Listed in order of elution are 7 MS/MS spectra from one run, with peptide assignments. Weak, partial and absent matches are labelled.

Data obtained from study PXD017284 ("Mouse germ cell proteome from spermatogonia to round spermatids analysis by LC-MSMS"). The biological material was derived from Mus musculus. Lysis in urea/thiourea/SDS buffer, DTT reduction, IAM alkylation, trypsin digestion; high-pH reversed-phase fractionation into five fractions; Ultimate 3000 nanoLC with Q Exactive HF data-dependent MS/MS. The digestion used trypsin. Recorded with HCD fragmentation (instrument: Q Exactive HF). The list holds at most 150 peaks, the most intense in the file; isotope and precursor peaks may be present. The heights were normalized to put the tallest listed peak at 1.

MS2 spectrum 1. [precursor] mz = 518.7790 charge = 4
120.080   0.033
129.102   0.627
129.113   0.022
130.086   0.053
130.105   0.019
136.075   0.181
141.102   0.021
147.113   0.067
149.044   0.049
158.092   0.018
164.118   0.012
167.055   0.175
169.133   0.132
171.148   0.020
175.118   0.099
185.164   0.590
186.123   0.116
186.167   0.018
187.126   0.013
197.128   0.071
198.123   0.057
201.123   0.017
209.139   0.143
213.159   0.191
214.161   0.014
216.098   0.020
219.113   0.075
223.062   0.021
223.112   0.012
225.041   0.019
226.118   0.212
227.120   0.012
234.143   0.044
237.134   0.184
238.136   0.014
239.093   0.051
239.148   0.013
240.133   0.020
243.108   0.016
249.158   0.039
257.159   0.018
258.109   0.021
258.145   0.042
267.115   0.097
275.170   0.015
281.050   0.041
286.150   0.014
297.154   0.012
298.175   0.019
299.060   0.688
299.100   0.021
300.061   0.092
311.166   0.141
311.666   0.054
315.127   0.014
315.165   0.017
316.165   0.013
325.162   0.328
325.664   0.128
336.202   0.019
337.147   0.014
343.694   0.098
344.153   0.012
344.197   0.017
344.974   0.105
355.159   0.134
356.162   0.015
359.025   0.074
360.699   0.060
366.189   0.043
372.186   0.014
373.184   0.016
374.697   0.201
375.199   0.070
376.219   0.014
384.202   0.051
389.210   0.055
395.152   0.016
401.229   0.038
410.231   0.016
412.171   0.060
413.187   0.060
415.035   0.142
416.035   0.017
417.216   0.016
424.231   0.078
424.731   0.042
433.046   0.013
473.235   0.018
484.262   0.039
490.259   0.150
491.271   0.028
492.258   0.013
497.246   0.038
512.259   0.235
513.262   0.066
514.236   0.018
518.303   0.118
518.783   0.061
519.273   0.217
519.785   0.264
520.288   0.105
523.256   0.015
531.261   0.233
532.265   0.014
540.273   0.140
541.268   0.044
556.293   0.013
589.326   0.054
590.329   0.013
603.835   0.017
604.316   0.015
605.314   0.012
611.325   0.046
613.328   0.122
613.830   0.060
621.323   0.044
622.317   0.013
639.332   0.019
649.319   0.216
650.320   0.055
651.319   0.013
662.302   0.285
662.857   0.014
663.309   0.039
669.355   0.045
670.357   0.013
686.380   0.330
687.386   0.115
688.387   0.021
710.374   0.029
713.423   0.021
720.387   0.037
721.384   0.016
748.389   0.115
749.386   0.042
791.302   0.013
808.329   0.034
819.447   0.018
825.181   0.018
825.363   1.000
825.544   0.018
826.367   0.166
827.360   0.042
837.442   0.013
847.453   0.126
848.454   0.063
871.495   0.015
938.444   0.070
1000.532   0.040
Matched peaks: none
Top hit: no reliable match

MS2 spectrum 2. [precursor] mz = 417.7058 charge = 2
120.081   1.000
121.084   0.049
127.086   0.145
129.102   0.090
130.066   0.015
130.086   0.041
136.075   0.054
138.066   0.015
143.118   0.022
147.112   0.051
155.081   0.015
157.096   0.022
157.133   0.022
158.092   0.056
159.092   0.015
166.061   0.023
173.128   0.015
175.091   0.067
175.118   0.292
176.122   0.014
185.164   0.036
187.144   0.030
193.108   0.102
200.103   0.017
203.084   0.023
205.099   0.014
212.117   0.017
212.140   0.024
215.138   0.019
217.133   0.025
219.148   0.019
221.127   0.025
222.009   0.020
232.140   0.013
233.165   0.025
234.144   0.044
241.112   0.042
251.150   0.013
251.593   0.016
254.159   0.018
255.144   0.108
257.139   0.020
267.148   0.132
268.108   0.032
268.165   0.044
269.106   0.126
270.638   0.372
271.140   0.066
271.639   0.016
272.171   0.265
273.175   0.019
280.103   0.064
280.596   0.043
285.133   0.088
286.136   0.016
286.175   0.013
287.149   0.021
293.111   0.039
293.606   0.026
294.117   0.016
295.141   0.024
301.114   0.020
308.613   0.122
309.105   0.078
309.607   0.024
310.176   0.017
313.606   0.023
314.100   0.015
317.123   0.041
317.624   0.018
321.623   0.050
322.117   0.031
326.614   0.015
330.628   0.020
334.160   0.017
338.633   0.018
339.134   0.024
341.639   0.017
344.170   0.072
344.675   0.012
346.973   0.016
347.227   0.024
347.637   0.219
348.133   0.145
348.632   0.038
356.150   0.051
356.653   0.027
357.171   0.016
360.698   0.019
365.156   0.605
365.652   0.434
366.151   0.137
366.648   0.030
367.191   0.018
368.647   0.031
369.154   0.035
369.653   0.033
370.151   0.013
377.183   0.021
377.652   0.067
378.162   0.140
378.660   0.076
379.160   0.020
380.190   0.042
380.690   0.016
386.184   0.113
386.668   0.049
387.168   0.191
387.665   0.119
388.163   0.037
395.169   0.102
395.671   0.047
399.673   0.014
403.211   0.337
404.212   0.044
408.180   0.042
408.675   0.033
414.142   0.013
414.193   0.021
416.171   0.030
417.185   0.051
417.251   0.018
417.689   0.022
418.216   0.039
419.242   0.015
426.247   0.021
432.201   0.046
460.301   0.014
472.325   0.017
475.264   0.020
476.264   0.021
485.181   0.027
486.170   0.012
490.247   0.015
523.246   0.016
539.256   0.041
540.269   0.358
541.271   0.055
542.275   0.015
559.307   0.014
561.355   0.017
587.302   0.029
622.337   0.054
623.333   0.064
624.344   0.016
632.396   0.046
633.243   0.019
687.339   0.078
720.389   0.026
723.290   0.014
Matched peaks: 175.118 y1; 272.171 y2; 403.211 y3; 559.307 y4; 432.201 b4; 158.092 y1-17; 254.159 y2-18; 255.144 y2-17; 386.184 y3-17; 414.193 b4-18; 176.122 y1 13C; 273.175 y2 13C; 404.212 y3 13C
Top hit: M[+15.9949]GARMPR
Estimated probability: 0.25
Other possibilities: -

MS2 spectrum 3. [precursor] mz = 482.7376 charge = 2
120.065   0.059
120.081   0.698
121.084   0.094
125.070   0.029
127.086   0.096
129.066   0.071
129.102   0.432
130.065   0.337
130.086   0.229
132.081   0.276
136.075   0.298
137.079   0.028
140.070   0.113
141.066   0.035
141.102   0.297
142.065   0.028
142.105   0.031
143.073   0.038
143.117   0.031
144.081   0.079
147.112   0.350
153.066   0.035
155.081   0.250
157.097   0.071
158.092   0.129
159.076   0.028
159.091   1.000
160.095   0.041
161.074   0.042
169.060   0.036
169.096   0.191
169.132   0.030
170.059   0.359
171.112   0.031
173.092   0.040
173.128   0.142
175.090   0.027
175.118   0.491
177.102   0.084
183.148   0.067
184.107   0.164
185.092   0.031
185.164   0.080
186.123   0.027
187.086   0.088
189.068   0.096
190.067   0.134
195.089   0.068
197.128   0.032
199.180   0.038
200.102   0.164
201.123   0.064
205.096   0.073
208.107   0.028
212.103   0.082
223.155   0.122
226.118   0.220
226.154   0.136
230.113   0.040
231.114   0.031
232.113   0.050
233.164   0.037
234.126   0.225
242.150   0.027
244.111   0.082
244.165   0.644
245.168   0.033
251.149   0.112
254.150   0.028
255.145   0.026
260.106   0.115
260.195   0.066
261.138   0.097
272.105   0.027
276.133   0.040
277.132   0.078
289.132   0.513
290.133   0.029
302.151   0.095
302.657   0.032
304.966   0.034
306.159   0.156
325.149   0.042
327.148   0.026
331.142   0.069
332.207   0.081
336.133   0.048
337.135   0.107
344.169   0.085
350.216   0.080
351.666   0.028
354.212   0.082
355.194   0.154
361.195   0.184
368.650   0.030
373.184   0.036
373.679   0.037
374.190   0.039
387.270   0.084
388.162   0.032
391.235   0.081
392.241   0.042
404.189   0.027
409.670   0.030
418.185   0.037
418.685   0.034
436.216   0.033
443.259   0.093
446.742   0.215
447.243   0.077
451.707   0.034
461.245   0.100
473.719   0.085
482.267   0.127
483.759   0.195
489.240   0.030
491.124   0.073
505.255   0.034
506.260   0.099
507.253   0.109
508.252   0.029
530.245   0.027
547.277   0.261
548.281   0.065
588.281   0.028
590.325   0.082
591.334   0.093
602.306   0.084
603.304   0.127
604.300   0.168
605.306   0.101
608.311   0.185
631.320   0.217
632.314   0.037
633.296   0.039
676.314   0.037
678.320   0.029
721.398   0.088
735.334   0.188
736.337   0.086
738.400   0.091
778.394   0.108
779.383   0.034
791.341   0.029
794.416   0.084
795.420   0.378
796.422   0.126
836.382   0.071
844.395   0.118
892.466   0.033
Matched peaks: 147.112 y1; 244.165 y2; 443.259 y4; 631.320 y6; 778.394 y7; 129.102 y1-18; 130.086 y1-17; 226.154 y2-18; 354.212 y3-18; 355.194 y3-17; 306.159 a2; 260.106 internal GMA; 331.142 internal MAQ; 388.162 internal GMAQ; 120.081 F immonium; 159.091 W immonium; 121.084 F immonium 13C; 160.095 W immonium 13C; 245.168 y2 13C
Top hit: WFGMAQPK
Estimated probability: 0.85
Other possibilities: -
Molecular formula: C46H65N11O10S; Cleavages seen: 5 of 7; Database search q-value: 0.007; From protein: SURP and G-patch domain-containing protein 1 (Sugp1, Q8CH02)

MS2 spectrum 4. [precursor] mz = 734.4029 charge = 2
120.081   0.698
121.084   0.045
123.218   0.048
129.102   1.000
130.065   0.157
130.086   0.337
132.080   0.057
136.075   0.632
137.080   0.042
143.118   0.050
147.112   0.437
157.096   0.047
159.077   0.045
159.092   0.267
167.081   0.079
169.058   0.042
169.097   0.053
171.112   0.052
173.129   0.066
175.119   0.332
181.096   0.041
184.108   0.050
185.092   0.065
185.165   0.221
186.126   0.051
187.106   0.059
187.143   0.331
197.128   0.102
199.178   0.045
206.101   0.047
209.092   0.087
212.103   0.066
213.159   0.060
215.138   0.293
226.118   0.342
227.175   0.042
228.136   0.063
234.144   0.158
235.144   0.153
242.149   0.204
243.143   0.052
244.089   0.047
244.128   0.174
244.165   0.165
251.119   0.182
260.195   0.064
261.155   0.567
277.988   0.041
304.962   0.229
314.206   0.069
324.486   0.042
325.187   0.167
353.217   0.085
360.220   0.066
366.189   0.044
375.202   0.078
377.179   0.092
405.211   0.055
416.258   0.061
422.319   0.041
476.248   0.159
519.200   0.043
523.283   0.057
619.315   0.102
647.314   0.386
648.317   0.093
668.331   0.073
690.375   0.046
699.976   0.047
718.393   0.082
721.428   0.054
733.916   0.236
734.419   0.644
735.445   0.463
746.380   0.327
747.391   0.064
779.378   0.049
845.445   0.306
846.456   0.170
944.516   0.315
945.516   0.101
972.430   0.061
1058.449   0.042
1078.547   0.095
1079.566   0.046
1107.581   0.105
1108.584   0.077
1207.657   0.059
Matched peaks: none
Top hit: no confident match

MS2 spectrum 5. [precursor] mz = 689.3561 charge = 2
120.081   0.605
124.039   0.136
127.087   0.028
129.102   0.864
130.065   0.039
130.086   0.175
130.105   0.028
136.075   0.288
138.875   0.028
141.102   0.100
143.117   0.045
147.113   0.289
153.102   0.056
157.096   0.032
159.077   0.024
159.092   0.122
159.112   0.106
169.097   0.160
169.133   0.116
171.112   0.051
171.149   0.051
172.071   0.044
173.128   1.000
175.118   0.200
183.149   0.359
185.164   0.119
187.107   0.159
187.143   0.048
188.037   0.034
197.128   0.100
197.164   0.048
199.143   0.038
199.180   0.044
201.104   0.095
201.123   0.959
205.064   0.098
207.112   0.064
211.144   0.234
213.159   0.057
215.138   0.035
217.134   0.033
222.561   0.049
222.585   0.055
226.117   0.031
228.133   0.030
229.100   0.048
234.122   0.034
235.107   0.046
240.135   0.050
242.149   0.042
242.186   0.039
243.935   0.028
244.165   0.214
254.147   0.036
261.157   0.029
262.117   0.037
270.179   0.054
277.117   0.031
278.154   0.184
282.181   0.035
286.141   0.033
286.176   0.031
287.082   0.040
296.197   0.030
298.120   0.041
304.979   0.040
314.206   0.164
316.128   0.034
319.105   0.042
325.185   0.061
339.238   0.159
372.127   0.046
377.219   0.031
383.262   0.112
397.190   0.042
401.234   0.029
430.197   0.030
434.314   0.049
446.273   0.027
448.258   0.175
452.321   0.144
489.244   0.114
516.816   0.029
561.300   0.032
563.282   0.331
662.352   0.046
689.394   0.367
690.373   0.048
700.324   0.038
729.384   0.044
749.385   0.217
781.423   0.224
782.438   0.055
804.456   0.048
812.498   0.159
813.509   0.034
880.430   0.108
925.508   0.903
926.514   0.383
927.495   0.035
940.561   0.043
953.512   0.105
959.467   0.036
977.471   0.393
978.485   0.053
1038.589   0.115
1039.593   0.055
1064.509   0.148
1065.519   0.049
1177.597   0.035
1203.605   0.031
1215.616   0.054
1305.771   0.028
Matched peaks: none
Top hit: unknown

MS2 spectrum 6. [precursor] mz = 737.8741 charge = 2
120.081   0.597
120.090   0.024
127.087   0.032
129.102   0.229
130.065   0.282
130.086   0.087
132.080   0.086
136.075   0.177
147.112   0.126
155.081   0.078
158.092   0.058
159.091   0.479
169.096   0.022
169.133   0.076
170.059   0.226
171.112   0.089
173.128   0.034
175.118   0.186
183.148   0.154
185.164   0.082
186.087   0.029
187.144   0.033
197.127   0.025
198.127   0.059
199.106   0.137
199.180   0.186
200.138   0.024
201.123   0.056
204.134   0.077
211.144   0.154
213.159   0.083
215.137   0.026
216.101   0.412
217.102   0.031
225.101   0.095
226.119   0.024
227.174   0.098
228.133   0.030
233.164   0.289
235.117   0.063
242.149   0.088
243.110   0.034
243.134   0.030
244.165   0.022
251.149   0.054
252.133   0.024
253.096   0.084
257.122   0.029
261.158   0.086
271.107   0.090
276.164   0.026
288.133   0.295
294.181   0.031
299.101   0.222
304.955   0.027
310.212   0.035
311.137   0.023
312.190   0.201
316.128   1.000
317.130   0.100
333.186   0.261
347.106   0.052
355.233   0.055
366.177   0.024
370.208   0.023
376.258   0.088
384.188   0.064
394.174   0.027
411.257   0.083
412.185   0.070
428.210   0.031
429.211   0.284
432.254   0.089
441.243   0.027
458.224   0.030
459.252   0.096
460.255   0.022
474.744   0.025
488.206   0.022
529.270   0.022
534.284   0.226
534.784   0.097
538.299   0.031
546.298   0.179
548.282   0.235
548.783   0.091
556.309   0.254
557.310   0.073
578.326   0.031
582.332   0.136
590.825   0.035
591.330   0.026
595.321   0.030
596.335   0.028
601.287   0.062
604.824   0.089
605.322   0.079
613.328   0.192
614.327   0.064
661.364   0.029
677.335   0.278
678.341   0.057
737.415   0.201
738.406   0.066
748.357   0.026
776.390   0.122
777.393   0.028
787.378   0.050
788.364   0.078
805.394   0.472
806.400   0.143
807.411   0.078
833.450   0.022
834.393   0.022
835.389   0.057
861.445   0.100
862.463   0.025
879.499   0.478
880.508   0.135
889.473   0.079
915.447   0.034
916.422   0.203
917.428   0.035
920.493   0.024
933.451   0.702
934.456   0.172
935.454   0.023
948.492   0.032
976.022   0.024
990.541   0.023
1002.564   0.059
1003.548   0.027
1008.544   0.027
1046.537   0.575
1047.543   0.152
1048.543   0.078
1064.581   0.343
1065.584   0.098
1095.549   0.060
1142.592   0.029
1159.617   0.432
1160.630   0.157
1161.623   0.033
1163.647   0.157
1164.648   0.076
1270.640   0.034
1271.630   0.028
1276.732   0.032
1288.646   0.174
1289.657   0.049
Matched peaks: 175.118 y1; 276.164 y2; 333.186 y3; 432.254 y4; 546.298 y5; 677.335 y6; 805.394 y7; 933.451 y8; 1046.537 y9; 1159.617 y10; 316.128 b2; 429.211 b3; 158.092 y1-17; 529.270 y5-17; 787.378 y7-18; 788.364 y7-17; 915.447 y8-18; 916.422 y8-17; 458.224 y8-18^2; 1142.592 y10-17; 1270.640 y11-18; 288.133 a2; 199.180 internal LL-28; 215.137 internal EL-28; 227.174 internal LL; 242.149 internal LQ; 243.134 internal EL; 257.122 internal QQ; 355.233 internal LLQ; 370.208 internal LQQ; 159.091 W immonium; 317.130 b2 13C; 678.341 y6 13C; 806.400 y7 13C; 917.428 y8-17 13C; 934.456 y8 13C; 935.454 y8 13C2; 1047.543 y9 13C; 1048.543 y9 13C2; 1160.630 y10 13C; 1161.623 y10 13C2
Top hit: WELLQQMNVGTR
Estimated probability: 0.90
Other possibilities: -
Molecular formula: C64H103N19O19S; Cleavages seen: 10 of 11
Probable second peptide in the scan: FISEDRLPHLLLYGPPGTGK [z=3] - 147.112 y1; 204.134 y2; 261.158 b2; 459.252 y5; 556.309 y6; 613.328 y7; 748.357 b6; 776.390 y8; 861.445 b7; 889.473 y9; 1095.549 b9

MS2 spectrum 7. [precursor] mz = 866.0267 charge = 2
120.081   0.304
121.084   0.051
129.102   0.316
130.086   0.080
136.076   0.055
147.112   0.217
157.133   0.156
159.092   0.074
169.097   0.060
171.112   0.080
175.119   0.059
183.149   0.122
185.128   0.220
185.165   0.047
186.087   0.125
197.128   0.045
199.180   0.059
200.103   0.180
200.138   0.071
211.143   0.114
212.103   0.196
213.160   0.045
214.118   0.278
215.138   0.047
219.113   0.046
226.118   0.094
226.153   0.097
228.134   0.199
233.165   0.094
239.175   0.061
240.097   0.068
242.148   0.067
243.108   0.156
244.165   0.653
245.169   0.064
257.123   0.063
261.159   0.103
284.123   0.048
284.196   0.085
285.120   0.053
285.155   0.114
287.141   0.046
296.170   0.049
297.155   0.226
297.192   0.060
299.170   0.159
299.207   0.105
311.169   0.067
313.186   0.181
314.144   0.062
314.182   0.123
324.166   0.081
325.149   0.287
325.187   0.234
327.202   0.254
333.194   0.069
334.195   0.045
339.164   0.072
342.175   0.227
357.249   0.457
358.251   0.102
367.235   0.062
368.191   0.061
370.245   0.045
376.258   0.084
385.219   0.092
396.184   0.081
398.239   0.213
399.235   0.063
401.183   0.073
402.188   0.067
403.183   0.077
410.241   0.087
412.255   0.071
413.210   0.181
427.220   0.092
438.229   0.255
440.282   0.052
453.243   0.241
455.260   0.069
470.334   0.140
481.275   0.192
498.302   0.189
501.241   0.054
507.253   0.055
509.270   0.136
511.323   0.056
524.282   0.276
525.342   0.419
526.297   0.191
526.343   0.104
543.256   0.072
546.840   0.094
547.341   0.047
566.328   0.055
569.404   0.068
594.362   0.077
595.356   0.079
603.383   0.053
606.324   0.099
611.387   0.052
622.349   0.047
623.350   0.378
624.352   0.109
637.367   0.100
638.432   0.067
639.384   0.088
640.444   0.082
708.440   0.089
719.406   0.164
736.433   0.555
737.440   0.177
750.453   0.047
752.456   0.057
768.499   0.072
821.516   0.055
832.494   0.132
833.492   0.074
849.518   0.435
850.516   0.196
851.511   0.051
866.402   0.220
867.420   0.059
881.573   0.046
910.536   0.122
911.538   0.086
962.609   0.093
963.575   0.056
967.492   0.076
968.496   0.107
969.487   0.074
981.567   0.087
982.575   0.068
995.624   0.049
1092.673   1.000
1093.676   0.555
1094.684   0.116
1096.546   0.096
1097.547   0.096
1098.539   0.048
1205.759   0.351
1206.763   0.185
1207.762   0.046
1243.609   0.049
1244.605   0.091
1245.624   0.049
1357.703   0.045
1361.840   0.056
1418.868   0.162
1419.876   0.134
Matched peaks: none
Top hit: no reliable match